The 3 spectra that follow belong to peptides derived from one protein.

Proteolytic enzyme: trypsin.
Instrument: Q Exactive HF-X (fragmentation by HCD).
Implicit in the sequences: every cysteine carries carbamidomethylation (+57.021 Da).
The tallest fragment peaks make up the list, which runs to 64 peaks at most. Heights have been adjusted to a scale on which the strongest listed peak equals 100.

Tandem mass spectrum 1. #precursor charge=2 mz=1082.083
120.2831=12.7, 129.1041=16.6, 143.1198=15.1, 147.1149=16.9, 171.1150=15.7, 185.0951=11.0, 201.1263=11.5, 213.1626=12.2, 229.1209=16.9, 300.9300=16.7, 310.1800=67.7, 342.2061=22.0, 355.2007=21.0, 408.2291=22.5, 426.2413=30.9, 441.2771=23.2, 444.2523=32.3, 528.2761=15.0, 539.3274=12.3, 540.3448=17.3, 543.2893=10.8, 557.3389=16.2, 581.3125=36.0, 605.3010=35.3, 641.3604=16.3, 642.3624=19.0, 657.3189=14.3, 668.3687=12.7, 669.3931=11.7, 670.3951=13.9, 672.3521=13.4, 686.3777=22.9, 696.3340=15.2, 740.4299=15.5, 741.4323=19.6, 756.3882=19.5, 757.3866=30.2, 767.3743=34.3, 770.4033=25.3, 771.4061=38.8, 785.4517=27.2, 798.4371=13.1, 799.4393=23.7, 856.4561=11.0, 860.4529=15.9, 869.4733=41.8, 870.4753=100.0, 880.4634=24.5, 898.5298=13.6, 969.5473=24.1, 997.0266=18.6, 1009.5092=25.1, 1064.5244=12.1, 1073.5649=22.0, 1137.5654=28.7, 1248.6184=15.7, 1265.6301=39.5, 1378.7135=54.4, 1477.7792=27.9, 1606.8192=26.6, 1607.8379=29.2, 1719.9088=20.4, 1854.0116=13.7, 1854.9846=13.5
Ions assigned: 129.1041 y1-H2O+, 143.1198 a2+, 147.1149 y1+, 171.1150 b2+, 201.1263 int. EV-CO, 213.1626 int. VL, 229.1209 int. EV, 310.1800 y2+, 342.2061 int. LEV, 355.2007 b4-H2O+, 426.2413 b5-H2O+, 444.2523 b5+, 539.3274 b6-H2O+, 557.3389 b6+, 581.3125 y4+, 668.3687 b7-H2O+, 686.3777 b7+, 696.3340 y5+, 767.3743 y6+, 785.4517 b8+, 860.4529 y14++, 880.4634 y7+, 898.5298 b9+, 997.0266 y17++, 1009.5092 y8+, 1073.5649 prec-NH3++, 1137.5654 y9+, 1265.6301 y10+, 1378.7135 y11+, 1477.7792 y12+, 1606.8192 y13+, 1719.9088 y14+
Likeliest peptide: GITTALEVLQQEIADRDYK 0.99

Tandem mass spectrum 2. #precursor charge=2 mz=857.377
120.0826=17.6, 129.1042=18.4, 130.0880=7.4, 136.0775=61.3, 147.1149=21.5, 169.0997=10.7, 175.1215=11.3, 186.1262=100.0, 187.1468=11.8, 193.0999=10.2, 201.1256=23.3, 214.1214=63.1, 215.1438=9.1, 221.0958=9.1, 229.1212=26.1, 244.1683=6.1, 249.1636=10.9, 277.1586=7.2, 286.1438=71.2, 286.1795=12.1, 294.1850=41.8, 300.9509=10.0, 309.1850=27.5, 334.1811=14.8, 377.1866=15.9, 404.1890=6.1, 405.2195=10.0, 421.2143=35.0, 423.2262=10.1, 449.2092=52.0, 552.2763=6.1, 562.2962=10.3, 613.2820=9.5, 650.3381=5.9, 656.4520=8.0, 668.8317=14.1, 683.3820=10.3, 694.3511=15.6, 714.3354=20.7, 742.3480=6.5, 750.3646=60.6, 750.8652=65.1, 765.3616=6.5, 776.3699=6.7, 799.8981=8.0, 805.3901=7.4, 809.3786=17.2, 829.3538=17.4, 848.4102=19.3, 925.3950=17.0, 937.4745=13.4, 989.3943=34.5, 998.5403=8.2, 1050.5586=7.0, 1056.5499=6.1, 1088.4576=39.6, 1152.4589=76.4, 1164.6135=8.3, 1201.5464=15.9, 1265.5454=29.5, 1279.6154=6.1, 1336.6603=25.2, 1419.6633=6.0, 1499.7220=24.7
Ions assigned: 136.0775 imm Y, 175.1215 y1+, 201.1256 a2+, 229.1212 b2+, 286.1438 b3+, 334.1811 int. LGY, 421.2143 a4+, 449.2092 b4+, 562.2962 b5+, 613.2820 y5+, 650.3381 y6-CH4SO+, 714.3354 y6+, 765.3616 y7-CH4SO+, 829.3538 y7+, 925.3950 y8-CH4SO+, 989.3943 y8+, 1088.4576 y9-CH4SO+, 1152.4589 y9+, 1201.5464 y10-CH4SO+, 1265.5454 y10+
Likeliest peptide: DLGYIYCDTGAM(+15.99)YR 0.99

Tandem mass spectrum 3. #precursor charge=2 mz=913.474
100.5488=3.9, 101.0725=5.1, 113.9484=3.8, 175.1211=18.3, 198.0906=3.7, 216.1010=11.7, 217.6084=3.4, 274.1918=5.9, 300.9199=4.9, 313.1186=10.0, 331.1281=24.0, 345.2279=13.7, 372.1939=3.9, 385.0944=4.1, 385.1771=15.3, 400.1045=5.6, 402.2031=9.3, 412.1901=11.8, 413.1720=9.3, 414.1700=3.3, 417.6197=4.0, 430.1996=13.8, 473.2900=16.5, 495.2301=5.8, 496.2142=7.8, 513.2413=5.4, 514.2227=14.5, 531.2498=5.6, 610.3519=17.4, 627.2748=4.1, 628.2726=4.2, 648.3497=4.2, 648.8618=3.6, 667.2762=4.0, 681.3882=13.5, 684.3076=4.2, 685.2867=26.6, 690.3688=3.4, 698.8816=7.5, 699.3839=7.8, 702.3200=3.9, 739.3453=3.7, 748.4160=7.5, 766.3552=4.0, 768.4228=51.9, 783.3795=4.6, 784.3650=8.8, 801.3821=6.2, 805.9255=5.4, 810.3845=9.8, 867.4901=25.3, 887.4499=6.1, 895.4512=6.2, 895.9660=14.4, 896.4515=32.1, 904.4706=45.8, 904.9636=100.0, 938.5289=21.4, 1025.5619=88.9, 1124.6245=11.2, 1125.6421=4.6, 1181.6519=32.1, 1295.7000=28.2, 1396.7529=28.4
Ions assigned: 101.0725 a1+, 175.1211 y1+, 198.0906 b2-H2O+, 216.1010 b2+, 274.1918 y2+, 313.1186 b3-H2O+, 331.1281 b3+, 345.2279 y3+, 372.1939 int. VTNG, 402.2031 a4+, 412.1901 b4-H2O+, 413.1720 b4-NH3+, 430.1996 b4+, 473.2900 y4+, 513.2413 b5-H2O+, 514.2227 b5-NH3+, 531.2498 b5+, 610.3519 y5+, 627.2748 b6-H2O+, 628.2726 b6-NH3+, 648.3497 y13++, 681.3882 y6+, 684.3076 b7-H2O+, 685.2867 b7-NH3+, 690.3688 y14-NH3++, 698.8816 y14++, 699.3839 y14++ M+1, 702.3200 b7+, 748.4160 y15++, 768.4228 y7+, 783.3795 b8-H2O+, 784.3650 b8-NH3+, 801.3821 b8+, 805.9255 y16++, 867.4901 y8+, 904.4706 prec-H2O++, 904.9636 prec-NH3++, 938.5289 y9+, 1025.5619 y10+, 1124.6245 y11+, 1181.6519 y12+, 1295.7000 y13+, 1396.7529 y14+
Likeliest peptide: QSDVTNGVSAVSAHQAVR 0.99

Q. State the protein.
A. Cytidylate kinase (cmk, A0AAW9K8D0, Carnobacterium maltaromaticum).

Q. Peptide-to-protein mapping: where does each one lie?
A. DLGYIYCDTGAMYR (28-41), QSDVTNGVSAVSAHQAVR (93-110), GITTALEVLQQEIADRDYK (166-184).

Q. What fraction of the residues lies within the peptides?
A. 51/226 residues (23%).